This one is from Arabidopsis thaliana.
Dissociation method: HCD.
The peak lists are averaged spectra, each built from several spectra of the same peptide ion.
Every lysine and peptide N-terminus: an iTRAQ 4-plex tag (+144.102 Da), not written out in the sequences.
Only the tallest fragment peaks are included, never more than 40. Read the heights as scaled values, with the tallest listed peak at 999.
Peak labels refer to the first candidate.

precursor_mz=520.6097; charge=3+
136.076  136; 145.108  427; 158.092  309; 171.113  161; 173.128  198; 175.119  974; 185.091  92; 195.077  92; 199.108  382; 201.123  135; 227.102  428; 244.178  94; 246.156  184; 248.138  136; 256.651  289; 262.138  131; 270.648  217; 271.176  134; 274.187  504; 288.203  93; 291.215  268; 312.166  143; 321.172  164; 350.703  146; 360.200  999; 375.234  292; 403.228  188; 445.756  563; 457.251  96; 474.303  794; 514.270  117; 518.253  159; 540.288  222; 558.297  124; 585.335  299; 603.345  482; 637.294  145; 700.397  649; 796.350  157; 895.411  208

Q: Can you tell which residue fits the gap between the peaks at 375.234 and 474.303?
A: The gap equals 99.069 and corresponds to valine (V), which has a residue mass of 99.068.

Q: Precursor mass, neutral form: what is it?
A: 1558.807 Da; that is (m/z − 1.00728) times 3.

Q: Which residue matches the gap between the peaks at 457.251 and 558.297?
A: The separation is 101.046, consistent with threonine (T) at residue mass 101.048.

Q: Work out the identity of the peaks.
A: y1 175.119, y2 288.203, y3 375.234, y4 474.303, y5 603.345, y6 700.397, y6^2 350.703, b1 246.156, b2 360.200, b3 457.251, b4 558.297, y1-17 158.092, y2-17 271.176, y5-18 585.335, b4-18 540.288, int PT-28 171.113, int SI-28 173.128, int PT 199.108, int SI 201.123, int PE 227.102, whole tag 145.108

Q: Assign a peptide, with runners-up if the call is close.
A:
1) TNPTTSNPEVSIR (high)

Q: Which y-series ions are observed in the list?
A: y1, y2, y3, y4, y5 and y6.

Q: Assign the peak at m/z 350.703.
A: You are looking at y6^2 at m/z 350.703, which corresponds to the last 6 residues (PEVSIR), charge 2+.

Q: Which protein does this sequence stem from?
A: ATP synthase subunit beta, chloroplastic (atpB, P19366), residues 3 to 15.

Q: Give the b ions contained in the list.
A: b1, b2, b3 and b4.